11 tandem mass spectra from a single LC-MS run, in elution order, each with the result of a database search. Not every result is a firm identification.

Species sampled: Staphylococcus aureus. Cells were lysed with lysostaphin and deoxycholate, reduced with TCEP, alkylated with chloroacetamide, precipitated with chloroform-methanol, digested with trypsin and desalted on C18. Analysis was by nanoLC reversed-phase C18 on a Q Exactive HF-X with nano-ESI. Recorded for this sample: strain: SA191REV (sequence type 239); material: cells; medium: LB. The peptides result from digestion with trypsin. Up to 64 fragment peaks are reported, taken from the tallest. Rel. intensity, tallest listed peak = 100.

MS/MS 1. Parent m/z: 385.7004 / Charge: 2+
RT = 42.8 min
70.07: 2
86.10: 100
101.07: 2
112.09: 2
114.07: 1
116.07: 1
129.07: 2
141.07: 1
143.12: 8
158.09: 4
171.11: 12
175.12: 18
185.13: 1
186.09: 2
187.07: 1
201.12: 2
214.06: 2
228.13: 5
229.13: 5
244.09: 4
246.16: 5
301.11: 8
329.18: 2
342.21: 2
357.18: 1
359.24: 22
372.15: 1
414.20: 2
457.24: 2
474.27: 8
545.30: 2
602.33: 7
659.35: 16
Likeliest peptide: QGQNPAR (75%) or something else (25%)
Peak labels:
70.07: 2 "imm. P"
86.10: 100 "?"
101.07: 2 "a1"
112.09: 2 "imm. R-NH3"
114.07: 1 "?"
116.07: 1 "?"
129.07: 2 "?"
141.07: 1 "?"
143.12: 8 "?"
158.09: 4 "a2"
171.11: 12 "?"
175.12: 18 "y1"
185.13: 1 "?"
186.09: 2 "b2"
187.07: 1 "?"
201.12: 2 "?"
214.06: 2 "?"
228.13: 5 "?"
229.13: 5 "y4(2+)"
244.09: 4 "?"
246.16: 5 "y2"
301.11: 8 "?"
329.18: 2 "?"
342.21: 2 "?"
357.18: 1 "?"
359.24: 22 "?"
372.15: 1 "?"
414.20: 2 "?"
457.24: 2 "?"
474.27: 8 "?"
545.30: 2 "?"
602.33: 7 "?"
659.35: 16 "?"

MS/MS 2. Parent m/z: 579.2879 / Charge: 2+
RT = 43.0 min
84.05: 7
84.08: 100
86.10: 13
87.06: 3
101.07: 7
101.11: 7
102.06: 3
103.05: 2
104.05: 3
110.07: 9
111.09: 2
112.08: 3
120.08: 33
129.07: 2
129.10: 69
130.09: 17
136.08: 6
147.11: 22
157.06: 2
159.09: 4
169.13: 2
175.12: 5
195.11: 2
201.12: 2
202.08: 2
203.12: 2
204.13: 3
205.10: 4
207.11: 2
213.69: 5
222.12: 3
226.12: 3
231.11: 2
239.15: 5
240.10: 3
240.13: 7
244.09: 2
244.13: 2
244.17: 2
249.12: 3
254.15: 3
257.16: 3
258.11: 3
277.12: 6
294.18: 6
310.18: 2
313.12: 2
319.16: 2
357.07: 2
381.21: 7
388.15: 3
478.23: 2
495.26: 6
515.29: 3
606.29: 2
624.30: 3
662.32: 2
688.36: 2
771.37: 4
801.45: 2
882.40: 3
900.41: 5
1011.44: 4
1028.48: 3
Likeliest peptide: KQEFENSFK isolated at M+1 (99%)
Peak labels:
84.05: 7 "imm. E-H2O"
84.08: 100 "imm. K-NH3"
86.10: 13 "?"
87.06: 3 "imm. N"
101.07: 7 "imm. Q"
101.11: 7 "a1"
102.06: 3 "imm. E"
103.05: 2 "?"
104.05: 3 "?"
110.07: 9 "?"
111.09: 2 "?"
112.08: 3 "?"
120.08: 33 "imm. F"
129.07: 2 "?"
129.10: 69 "y1-H2O"
130.09: 17 "y1-NH3"
136.08: 6 "?"
147.11: 22 "y1"
157.06: 2 "?"
159.09: 4 "?"
169.13: 2 "?"
175.12: 5 "?"
195.11: 2 "?"
201.12: 2 "?"
202.08: 2 "?"
203.12: 2 "?"
204.13: 3 "?"
205.10: 4 "?"
207.11: 2 "?"
213.69: 5 "?"
222.12: 3 "?"
226.12: 3 "?"
231.11: 2 "?"
239.15: 5 "b2-H2O"
240.10: 3 "?"
240.13: 7 "b2-NH3"
244.09: 2 "?"
244.13: 2 "?"
244.17: 2 "?"
249.12: 3 "?"
254.15: 3 "?"
257.16: 3 "b2"
258.11: 3 "?"
277.12: 6 "?"
294.18: 6 "y2"
310.18: 2 "?"
313.12: 2 "?"
319.16: 2 "?"
357.07: 2 "?"
381.21: 7 "y3"
388.15: 3 "?"
478.23: 2 "y4-NH3"
495.26: 6 "y4"
515.29: 3 "?"
606.29: 2 "y5-H2O"
624.30: 3 "y5"
662.32: 2 "b5"
688.36: 2 "?"
771.37: 4 "y6"
801.45: 2 "?"
882.40: 3 "y7-H2O"
900.41: 5 "y7"
1011.44: 4 "y8-NH3"
1028.48: 3 "?"

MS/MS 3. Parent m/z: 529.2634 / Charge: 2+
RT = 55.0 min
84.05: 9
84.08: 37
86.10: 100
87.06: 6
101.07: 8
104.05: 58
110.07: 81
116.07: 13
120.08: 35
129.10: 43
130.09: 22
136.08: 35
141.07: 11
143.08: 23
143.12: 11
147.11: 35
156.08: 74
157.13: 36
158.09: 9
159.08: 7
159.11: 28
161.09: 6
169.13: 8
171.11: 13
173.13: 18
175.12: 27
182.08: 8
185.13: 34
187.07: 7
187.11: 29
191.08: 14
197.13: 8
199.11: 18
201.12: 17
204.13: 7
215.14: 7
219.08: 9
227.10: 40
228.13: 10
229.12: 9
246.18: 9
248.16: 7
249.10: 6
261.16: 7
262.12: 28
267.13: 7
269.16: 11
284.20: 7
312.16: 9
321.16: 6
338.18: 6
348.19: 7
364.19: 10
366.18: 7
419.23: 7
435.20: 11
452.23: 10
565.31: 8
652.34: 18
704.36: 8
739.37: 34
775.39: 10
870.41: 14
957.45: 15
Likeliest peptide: VSMSSINYR isolated at M+1 (99%)
Peak labels:
84.05: 9 "?"
84.08: 37 "?"
86.10: 100 "imm. L/I"
87.06: 6 "imm. N"
101.07: 8 "?"
104.05: 58 "imm. M"
110.07: 81 "?"
116.07: 13 "?"
120.08: 35 "?"
129.10: 43 "?"
130.09: 22 "?"
136.08: 35 "imm. Y"
141.07: 11 "?"
143.08: 23 "?"
143.12: 11 "?"
147.11: 35 "?"
156.08: 74 "?"
157.13: 36 "?"
158.09: 9 "y1-NH3"
159.08: 7 "?"
159.11: 28 "a2"
161.09: 6 "?"
169.13: 8 "?"
171.11: 13 "?"
173.13: 18 "?"
175.12: 27 "y1"
182.08: 8 "?"
185.13: 34 "?"
187.07: 7 "?"
187.11: 29 "b2"
191.08: 14 "?"
197.13: 8 "?"
199.11: 18 "?"
201.12: 17 "?"
204.13: 7 "?"
215.14: 7 "?"
219.08: 9 "?"
227.10: 40 "?"
228.13: 10 "?"
229.12: 9 "?"
246.18: 9 "?"
248.16: 7 "?"
249.10: 6 "?"
261.16: 7 "?"
262.12: 28 "?"
267.13: 7 "?"
269.16: 11 "?"
284.20: 7 "?"
312.16: 9 "?"
321.16: 6 "y2-NH3"
338.18: 6 "y2"
348.19: 7 "?"
364.19: 10 "?"
366.18: 7 "?"
419.23: 7 "?"
435.20: 11 "y3-NH3"
452.23: 10 "y3"
565.31: 8 "y4"
652.34: 18 "y5"
704.36: 8 "?"
739.37: 34 "y6"
775.39: 10 "?"
870.41: 14 "y7"
957.45: 15 "y8"

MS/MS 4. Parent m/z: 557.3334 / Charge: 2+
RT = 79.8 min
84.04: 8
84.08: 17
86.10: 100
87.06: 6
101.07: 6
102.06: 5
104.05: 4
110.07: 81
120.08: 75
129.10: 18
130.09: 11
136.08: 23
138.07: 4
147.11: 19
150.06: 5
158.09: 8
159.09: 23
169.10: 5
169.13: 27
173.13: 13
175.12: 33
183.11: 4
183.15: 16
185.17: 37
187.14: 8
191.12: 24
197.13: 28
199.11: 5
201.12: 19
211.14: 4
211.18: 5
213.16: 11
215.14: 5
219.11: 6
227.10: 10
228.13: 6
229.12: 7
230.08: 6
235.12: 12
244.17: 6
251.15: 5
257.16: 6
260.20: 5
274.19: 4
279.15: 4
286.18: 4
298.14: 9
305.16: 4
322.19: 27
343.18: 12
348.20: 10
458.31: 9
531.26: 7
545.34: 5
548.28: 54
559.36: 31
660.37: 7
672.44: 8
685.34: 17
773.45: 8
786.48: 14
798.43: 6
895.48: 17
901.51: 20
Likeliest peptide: VLN(deam)NITAIVR (98%)
Species: Staphylococcus aureus
Peak labels:
84.04: 8 "?"
84.08: 17 "?"
86.10: 100 "imm. L/I"
87.06: 6 "imm. N"
101.07: 6 "?"
102.06: 5 "?"
104.05: 4 "?"
110.07: 81 "?"
120.08: 75 "?"
129.10: 18 "?"
130.09: 11 "?"
136.08: 23 "?"
138.07: 4 "?"
147.11: 19 "?"
150.06: 5 "?"
158.09: 8 "y1-NH3"
159.09: 23 "?"
169.10: 5 "?"
169.13: 27 "?"
173.13: 13 "?"
175.12: 33 "y1"
183.11: 4 "?"
183.15: 16 "?"
185.17: 37 "a2"
187.14: 8 "?"
191.12: 24 "?"
197.13: 28 "?"
199.11: 5 "?"
201.12: 19 "?"
211.14: 4 "?"
211.18: 5 "?"
213.16: 11 "b2"
215.14: 5 "?"
219.11: 6 "?"
227.10: 10 "?"
228.13: 6 "?"
229.12: 7 "?"
230.08: 6 "?"
235.12: 12 "?"
244.17: 6 "?"
251.15: 5 "?"
257.16: 6 "y2-NH3"
260.20: 5 "?"
274.19: 4 "y2"
279.15: 4 "?"
286.18: 4 "int ITA"
298.14: 9 "?"
305.16: 4 "?"
322.19: 27 "?"
343.18: 12 "?"
348.20: 10 "?"
458.31: 9 "y4"
531.26: 7 "?"
545.34: 5 "?"
548.28: 54 "?"
559.36: 31 "y5"
660.37: 7 "?"
672.44: 8 "y6"
685.34: 17 "?"
773.45: 8 "?"
786.48: 14 "y7"
798.43: 6 "?"
895.48: 17 "?"
901.51: 20 "y8"

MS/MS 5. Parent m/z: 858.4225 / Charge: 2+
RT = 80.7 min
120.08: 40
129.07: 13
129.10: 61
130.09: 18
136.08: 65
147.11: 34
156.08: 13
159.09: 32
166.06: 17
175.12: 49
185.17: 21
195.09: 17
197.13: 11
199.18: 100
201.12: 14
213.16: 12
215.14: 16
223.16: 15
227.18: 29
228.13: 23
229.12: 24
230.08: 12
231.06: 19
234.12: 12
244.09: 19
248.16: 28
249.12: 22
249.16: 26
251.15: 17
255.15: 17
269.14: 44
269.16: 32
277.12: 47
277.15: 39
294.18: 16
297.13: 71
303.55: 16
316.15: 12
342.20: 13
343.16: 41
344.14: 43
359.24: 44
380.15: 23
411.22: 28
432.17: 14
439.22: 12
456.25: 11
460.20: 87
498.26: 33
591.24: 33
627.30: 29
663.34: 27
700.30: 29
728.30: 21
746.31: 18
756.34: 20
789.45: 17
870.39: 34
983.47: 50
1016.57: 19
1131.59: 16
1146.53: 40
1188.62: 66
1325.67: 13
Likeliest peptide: LLN(deam)DLYLNEESYTK (95%)
Peak labels:
120.08: 40 "?"
129.07: 13 "?"
129.10: 61 "y1-H2O"
130.09: 18 "y1-NH3"
136.08: 65 "imm. Y"
147.11: 34 "y1"
156.08: 13 "?"
159.09: 32 "?"
166.06: 17 "?"
175.12: 49 "?"
185.17: 21 "?"
195.09: 17 "?"
197.13: 11 "?"
199.18: 100 "a2"
201.12: 14 "?"
213.16: 12 "?"
215.14: 16 "?"
223.16: 15 "?"
227.18: 29 "b2"
228.13: 23 "?"
229.12: 24 "?"
230.08: 12 "?"
231.06: 19 "?"
234.12: 12 "?"
244.09: 19 "?"
248.16: 28 "y2"
249.12: 22 "?"
249.16: 26 "?"
251.15: 17 "?"
255.15: 17 "?"
269.14: 44 "?"
269.16: 32 "?"
277.12: 47 "?"
277.15: 39 "?"
294.18: 16 "?"
297.13: 71 "?"
303.55: 16 "?"
316.15: 12 "?"
342.20: 13 "b3"
343.16: 41 "?"
344.14: 43 "int LN(deam)D"
359.24: 44 "?"
380.15: 23 "int ESY"
411.22: 28 "y3"
432.17: 14 "?"
439.22: 12 "b4-H2O"
456.25: 11 "?"
460.20: 87 "?"
498.26: 33 "y4"
591.24: 33 "?"
627.30: 29 "y5"
663.34: 27 "?"
700.30: 29 "?"
728.30: 21 "?"
746.31: 18 "?"
756.34: 20 "y6"
789.45: 17 "?"
870.39: 34 "y7"
983.47: 50 "y8"
1016.57: 19 "?"
1131.59: 16 "?"
1146.53: 40 "y9"
1188.62: 66 "?"
1325.67: 13 "?"

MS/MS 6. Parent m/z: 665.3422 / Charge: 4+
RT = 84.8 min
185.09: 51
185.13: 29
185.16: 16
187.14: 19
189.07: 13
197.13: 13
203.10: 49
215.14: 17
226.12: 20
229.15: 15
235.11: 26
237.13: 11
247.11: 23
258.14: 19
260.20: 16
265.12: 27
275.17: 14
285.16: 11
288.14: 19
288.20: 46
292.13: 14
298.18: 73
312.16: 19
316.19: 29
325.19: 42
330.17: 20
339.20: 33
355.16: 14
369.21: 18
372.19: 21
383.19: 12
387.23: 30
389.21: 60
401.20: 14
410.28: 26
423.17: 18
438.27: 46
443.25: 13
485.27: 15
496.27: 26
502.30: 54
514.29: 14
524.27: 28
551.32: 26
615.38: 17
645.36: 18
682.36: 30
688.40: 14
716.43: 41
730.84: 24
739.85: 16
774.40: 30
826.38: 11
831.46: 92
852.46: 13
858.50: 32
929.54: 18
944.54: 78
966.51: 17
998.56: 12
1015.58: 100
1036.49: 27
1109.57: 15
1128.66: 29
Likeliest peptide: GMVVHPSPGHYTNTLVNGLMYQIK isolated at M+2 (90%)
Peak labels:
185.09: 51 "?"
185.13: 29 "?"
185.16: 16 "?"
187.14: 19 "?"
189.07: 13 "b2"
197.13: 13 "?"
203.10: 49 "?"
215.14: 17 "?"
226.12: 20 "?"
229.15: 15 "?"
235.11: 26 "?"
237.13: 11 "?"
247.11: 23 "?"
258.14: 19 "?"
260.20: 16 "y2"
265.12: 27 "?"
275.17: 14 "?"
285.16: 11 "?"
288.14: 19 "b3"
288.20: 46 "?"
292.13: 14 "?"
298.18: 73 "?"
312.16: 19 "?"
316.19: 29 "?"
325.19: 42 "?"
330.17: 20 "?"
339.20: 33 "?"
355.16: 14 "?"
369.21: 18 "?"
372.19: 21 "?"
383.19: 12 "?"
387.23: 30 "?"
389.21: 60 "?"
401.20: 14 "?"
410.28: 26 "?"
423.17: 18 "?"
438.27: 46 "?"
443.25: 13 "?"
485.27: 15 "?"
496.27: 26 "a5"
502.30: 54 "?"
514.29: 14 "?"
524.27: 28 "b5"
551.32: 26 "y4"
615.38: 17 "?"
645.36: 18 "?"
682.36: 30 "y5"
688.40: 14 "?"
716.43: 41 "?"
730.84: 24 "b14-H2O(2+)"
739.85: 16 "b14(2+)"
774.40: 30 "?"
826.38: 11 "?"
831.46: 92 "?"
852.46: 13 "y7"
858.50: 32 "?"
929.54: 18 "?"
944.54: 78 "?"
966.51: 17 "y8"
998.56: 12 "?"
1015.58: 100 "?"
1036.49: 27 "?"
1109.57: 15 "?"
1128.66: 29 "?"

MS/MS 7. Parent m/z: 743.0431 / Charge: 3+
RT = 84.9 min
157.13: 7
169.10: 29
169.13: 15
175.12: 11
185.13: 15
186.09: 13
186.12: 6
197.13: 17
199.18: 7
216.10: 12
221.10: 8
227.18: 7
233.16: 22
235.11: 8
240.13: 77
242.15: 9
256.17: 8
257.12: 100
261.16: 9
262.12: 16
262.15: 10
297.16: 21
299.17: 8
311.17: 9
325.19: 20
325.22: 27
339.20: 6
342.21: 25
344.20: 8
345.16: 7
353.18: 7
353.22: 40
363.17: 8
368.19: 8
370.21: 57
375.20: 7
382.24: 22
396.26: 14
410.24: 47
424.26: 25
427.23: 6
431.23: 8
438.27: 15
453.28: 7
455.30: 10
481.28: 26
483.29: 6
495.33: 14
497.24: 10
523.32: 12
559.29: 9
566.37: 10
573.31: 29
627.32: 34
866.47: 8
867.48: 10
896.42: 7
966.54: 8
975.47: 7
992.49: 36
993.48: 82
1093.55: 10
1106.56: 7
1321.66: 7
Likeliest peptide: LFNTSPVFSQIPGPN(deam)HVESR (85%) or something else (15%)
Peak labels:
157.13: 7 "?"
169.10: 29 "?"
169.13: 15 "?"
175.12: 11 "y1"
185.13: 15 "?"
186.09: 13 "?"
186.12: 6 "?"
197.13: 17 "?"
199.18: 7 "?"
216.10: 12 "?"
221.10: 8 "?"
227.18: 7 "?"
233.16: 22 "a2"
235.11: 8 "?"
240.13: 77 "?"
242.15: 9 "?"
256.17: 8 "?"
257.12: 100 "?"
261.16: 9 "b2"
262.12: 16 "?"
262.15: 10 "y2"
297.16: 21 "?"
299.17: 8 "?"
311.17: 9 "?"
325.19: 20 "?"
325.22: 27 "?"
339.20: 6 "?"
342.21: 25 "?"
344.20: 8 "?"
345.16: 7 "?"
353.18: 7 "?"
353.22: 40 "?"
363.17: 8 "y6-NH3(2+)"
368.19: 8 "?"
370.21: 57 "?"
375.20: 7 "b3"
382.24: 22 "?"
396.26: 14 "?"
410.24: 47 "?"
424.26: 25 "?"
427.23: 6 "?"
431.23: 8 "?"
438.27: 15 "?"
453.28: 7 "?"
455.30: 10 "?"
481.28: 26 "?"
483.29: 6 "?"
495.33: 14 "?"
497.24: 10 "y9(2+)"
523.32: 12 "?"
559.29: 9 "?"
566.37: 10 "?"
573.31: 29 "?"
627.32: 34 "y5"
866.47: 8 "?"
867.48: 10 "?"
896.42: 7 "y8"
966.54: 8 "?"
975.47: 7 "y9-H2O"
992.49: 36 "?"
993.48: 82 "y9"
1093.55: 10 "?"
1106.56: 7 "y10"
1321.66: 7 "y12"

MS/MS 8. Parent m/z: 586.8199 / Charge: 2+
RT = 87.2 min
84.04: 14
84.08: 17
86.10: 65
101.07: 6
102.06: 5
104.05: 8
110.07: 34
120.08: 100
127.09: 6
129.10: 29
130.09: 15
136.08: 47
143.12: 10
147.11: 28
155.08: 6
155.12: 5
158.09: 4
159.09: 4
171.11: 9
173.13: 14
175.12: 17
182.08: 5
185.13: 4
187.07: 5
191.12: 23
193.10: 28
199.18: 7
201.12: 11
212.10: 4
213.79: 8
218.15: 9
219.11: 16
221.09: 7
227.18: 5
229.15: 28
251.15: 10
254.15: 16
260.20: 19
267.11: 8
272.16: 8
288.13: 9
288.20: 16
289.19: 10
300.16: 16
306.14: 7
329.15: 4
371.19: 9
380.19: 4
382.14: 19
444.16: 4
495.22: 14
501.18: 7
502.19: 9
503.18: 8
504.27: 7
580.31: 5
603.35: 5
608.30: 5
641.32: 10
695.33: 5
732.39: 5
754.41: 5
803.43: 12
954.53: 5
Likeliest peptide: FASLLHEDLK (99%)
Species: Staphylococcus aureus | Termini: one end was not made by the enzyme
Peak labels:
84.04: 14 "imm. E-H2O"
84.08: 17 "imm. K-NH3"
86.10: 65 "imm. L/I"
101.07: 6 "?"
102.06: 5 "imm. E"
104.05: 8 "?"
110.07: 34 "imm. H"
120.08: 100 "imm. F"
127.09: 6 "?"
129.10: 29 "y1-H2O"
130.09: 15 "y1-NH3"
136.08: 47 "?"
143.12: 10 "?"
147.11: 28 "y1"
155.08: 6 "?"
155.12: 5 "?"
158.09: 4 "?"
159.09: 4 "?"
171.11: 9 "?"
173.13: 14 "?"
175.12: 17 "?"
182.08: 5 "?"
185.13: 4 "?"
187.07: 5 "?"
191.12: 23 "a2"
193.10: 28 "?"
199.18: 7 "?"
201.12: 11 "?"
212.10: 4 "?"
213.79: 8 "?"
218.15: 9 "?"
219.11: 16 "b2"
221.09: 7 "?"
227.18: 5 "?"
229.15: 28 "?"
251.15: 10 "?"
254.15: 16 "int ASL-H2O"
260.20: 19 "y2"
267.11: 8 "?"
272.16: 8 "int ASL"
288.13: 9 "b3-H2O"
288.20: 16 "?"
289.19: 10 "?"
300.16: 16 "?"
306.14: 7 "b3"
329.15: 4 "?"
371.19: 9 "?"
380.19: 4 "int LHE"
382.14: 19 "int HED"
444.16: 4 "?"
495.22: 14 "int LHED"
501.18: 7 "?"
502.19: 9 "?"
503.18: 8 "?"
504.27: 7 "y4"
580.31: 5 "?"
603.35: 5 "?"
608.30: 5 "?"
641.32: 10 "y5"
695.33: 5 "?"
732.39: 5 "?"
754.41: 5 "y6"
803.43: 12 "?"
954.53: 5 "y8"

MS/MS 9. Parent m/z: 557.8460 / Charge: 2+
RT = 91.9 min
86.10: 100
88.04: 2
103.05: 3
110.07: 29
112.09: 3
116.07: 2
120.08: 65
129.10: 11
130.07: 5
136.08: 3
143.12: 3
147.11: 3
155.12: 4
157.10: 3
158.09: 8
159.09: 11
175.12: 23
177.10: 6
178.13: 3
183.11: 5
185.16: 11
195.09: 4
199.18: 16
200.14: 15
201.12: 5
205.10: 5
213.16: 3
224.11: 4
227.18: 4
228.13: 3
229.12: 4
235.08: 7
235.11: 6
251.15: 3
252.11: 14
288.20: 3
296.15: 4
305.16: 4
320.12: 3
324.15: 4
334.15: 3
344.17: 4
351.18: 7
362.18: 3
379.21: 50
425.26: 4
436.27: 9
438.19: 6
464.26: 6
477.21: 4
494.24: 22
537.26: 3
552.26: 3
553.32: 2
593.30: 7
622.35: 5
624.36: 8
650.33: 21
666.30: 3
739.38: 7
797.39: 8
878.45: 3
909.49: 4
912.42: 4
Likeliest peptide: unidentified

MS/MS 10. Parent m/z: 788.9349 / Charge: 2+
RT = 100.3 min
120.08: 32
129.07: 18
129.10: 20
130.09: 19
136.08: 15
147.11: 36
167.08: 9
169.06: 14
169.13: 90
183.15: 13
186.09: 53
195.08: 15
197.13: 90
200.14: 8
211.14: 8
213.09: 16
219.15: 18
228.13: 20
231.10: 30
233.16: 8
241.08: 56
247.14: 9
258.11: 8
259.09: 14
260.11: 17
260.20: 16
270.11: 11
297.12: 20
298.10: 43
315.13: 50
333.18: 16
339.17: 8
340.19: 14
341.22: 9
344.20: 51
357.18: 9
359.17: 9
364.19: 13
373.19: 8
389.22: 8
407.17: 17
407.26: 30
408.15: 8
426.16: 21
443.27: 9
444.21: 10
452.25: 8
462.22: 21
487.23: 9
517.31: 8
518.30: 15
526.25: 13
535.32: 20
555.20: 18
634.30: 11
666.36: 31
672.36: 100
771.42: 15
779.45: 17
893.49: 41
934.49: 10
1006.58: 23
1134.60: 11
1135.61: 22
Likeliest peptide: PVFVSLYVPIEGEK (99%)
Species: Staphylococcus aureus
Peak labels:
120.08: 32 "imm. F"
129.07: 18 "?"
129.10: 20 "y1-H2O"
130.09: 19 "y1-NH3"
136.08: 15 "imm. Y"
147.11: 36 "y1"
167.08: 9 "?"
169.06: 14 "?"
169.13: 90 "a2"
183.15: 13 "?"
186.09: 53 "?"
195.08: 15 "?"
197.13: 90 "b2"
200.14: 8 "?"
211.14: 8 "?"
213.09: 16 "?"
219.15: 18 "?"
228.13: 20 "?"
231.10: 30 "?"
233.16: 8 "?"
241.08: 56 "?"
247.14: 9 "?"
258.11: 8 "?"
259.09: 14 "?"
260.11: 17 "?"
260.20: 16 "?"
270.11: 11 "?"
297.12: 20 "?"
298.10: 43 "?"
315.13: 50 "?"
333.18: 16 "y3"
339.17: 8 "?"
340.19: 14 "int PIE"
341.22: 9 "?"
344.20: 51 "b3"
357.18: 9 "?"
359.17: 9 "?"
364.19: 13 "int SLY"
373.19: 8 "?"
389.22: 8 "?"
407.17: 17 "?"
407.26: 30 "?"
408.15: 8 "?"
426.16: 21 "?"
443.27: 9 "b4"
444.21: 10 "y4-H2O"
452.25: 8 "?"
462.22: 21 "y4"
487.23: 9 "?"
517.31: 8 "?"
518.30: 15 "?"
526.25: 13 "int PIEGE"
535.32: 20 "?"
555.20: 18 "?"
634.30: 11 "?"
666.36: 31 "?"
672.36: 100 "y6"
771.42: 15 "y7"
779.45: 17 "?"
893.49: 41 "?"
934.49: 10 "y8"
1006.58: 23 "?"
1134.60: 11 "y10"
1135.61: 22 "?"

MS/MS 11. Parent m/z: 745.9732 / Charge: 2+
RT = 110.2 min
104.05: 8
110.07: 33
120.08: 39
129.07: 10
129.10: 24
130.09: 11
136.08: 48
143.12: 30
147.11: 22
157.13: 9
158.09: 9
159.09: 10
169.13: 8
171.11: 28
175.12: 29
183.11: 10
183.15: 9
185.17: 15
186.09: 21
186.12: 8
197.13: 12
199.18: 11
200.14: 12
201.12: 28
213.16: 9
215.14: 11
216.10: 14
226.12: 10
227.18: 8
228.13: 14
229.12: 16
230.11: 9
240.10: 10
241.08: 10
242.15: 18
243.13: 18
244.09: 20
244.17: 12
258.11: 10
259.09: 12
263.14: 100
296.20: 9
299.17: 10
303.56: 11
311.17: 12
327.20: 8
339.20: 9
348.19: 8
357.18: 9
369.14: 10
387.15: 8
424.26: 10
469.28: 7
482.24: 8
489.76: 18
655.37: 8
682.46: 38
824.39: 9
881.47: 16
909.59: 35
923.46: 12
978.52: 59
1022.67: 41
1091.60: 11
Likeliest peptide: AVANILNLPVVVIR (85%) or something else (15%)
Termini: one end was not made by the enzyme
Peak labels:
104.05: 8 "?"
110.07: 33 "?"
120.08: 39 "?"
129.07: 10 "?"
129.10: 24 "?"
130.09: 11 "?"
136.08: 48 "?"
143.12: 30 "a2"
147.11: 22 "?"
157.13: 9 "?"
158.09: 9 "y1-NH3"
159.09: 10 "?"
169.13: 8 "?"
171.11: 28 "b2"
175.12: 29 "y1"
183.11: 10 "?"
183.15: 9 "?"
185.17: 15 "?"
186.09: 21 "?"
186.12: 8 "?"
197.13: 12 "?"
199.18: 11 "?"
200.14: 12 "?"
201.12: 28 "?"
213.16: 9 "?"
215.14: 11 "?"
216.10: 14 "?"
226.12: 10 "?"
227.18: 8 "?"
228.13: 14 "?"
229.12: 16 "?"
230.11: 9 "?"
240.10: 10 "?"
241.08: 10 "?"
242.15: 18 "b3"
243.13: 18 "?"
244.09: 20 "?"
244.17: 12 "?"
258.11: 10 "?"
259.09: 12 "?"
263.14: 100 "?"
296.20: 9 "int PVV"
299.17: 10 "int ANI"
303.56: 11 "?"
311.17: 12 "?"
327.20: 8 "?"
339.20: 9 "?"
348.19: 8 "?"
357.18: 9 "?"
369.14: 10 "?"
387.15: 8 "?"
424.26: 10 "int NLPV"
469.28: 7 "b5"
482.24: 8 "?"
489.76: 18 "?"
655.37: 8 "?"
682.46: 38 "y6"
824.39: 9 "?"
881.47: 16 "?"
909.59: 35 "y8"
923.46: 12 "?"
978.52: 59 "?"
1022.67: 41 "y9"
1091.60: 11 "?"